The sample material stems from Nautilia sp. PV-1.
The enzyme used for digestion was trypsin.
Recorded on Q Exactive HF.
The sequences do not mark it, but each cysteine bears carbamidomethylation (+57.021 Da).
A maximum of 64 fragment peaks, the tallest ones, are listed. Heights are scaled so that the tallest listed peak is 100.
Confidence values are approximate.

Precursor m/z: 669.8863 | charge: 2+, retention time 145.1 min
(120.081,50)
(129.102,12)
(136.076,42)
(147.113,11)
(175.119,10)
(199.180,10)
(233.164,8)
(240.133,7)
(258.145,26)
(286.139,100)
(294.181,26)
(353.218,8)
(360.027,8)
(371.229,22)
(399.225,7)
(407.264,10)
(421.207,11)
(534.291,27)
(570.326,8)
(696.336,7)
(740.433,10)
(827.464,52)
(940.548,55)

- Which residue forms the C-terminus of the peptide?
  K = lysine.

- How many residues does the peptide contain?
  Its length is 12 residues.

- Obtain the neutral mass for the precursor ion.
  Result 1337.758 Da; calc: (m/z − 1.00728) × 2.

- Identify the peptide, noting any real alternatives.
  {"GDLIISGIYIFK": "99%"}

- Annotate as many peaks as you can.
  imm F: 120.081
y1-H2O+: 129.102
imm Y: 136.076
y1+: 147.113
a3+: 258.145
b3+: 286.139
y2+: 294.181
a4+: 371.229
b4+: 399.225
y3+: 407.264
internal-SGIY: 421.207
y4+: 570.326
y6+: 740.433
y7+: 827.464
y8+: 940.548

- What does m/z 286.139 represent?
  The signal at m/z 286.139 corresponds to b3+, namely the first 3 residues (GDL), charge 1+.

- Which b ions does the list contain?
  b3 and b4.

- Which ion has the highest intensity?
  m/z 286.139 corresponds to b3+, i.e. the first 3 residues (GDL), charge 1+.